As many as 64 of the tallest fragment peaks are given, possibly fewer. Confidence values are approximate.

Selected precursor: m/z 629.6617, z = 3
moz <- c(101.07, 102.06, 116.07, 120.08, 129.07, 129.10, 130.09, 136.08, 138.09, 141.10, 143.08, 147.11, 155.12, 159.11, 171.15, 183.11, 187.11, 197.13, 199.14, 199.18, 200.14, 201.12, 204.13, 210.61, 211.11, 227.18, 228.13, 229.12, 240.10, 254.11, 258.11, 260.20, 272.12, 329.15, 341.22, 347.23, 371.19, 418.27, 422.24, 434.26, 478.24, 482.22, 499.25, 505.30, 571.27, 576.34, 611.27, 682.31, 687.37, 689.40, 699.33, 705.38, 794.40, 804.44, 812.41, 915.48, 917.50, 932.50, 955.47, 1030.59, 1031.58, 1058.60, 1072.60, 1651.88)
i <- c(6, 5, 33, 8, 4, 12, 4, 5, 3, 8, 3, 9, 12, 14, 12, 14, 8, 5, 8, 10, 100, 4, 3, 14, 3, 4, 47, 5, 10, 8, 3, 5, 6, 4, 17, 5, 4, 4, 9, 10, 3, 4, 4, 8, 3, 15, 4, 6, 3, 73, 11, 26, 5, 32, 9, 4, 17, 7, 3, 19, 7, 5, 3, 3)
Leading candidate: QLEQEALE[Methyl]QVEAASSLK (prob. 0.90)
Formula: C80H135N21O31
Theoretical neutral mass: 1885.9633 Da
Error: -0.0 ppm
Source protein: Phenylalanine--tRNA ligase alpha subunit (pheS, P17921)
Location: 7-23
Taxon: Bacillus subtilis
Neutral mass: 1885.963 Da
Residues the ladder does not order: Q1-E3, E5-A6
Fragment annotation: 101.07 is a1+, 102.06 is immonium E, 129.10 is y1-H2O+, 130.09 is y1-NH3+, 147.11 is y1+, 254.11 is internal-EAA-H2O, 260.20 is y2+, 272.12 is internal-EAA, 329.15 is internal-QEA, 347.23 is y3+, 371.19 is b3+, 434.26 is y4+, 482.22 is b4-NH3+, 499.25 is b4+, 505.30 is y5+, 576.34 is y6+, 611.27 is b5-NH3+, 682.31 is b6-NH3+, 687.37 is y7-H2O+, 699.33 is b6+, 705.38 is y7+, 794.40 is b7-H2O+, 804.44 is y8+, 812.41 is b7+, 915.48 is y9-NH3+, 932.50 is y9+, 955.47 is b8+

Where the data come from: The sample originates from Bacillus subtilis subsp. subtilis str. 168. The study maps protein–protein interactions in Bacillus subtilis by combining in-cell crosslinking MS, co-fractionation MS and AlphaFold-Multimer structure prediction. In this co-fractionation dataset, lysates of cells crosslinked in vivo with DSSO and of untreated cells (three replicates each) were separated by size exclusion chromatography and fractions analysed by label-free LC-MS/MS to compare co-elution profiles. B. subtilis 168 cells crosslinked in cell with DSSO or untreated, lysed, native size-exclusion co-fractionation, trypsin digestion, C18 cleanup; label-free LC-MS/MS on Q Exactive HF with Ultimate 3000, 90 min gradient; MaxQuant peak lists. The sample: strain: 168. Peptides were generated by digestion with trypsin.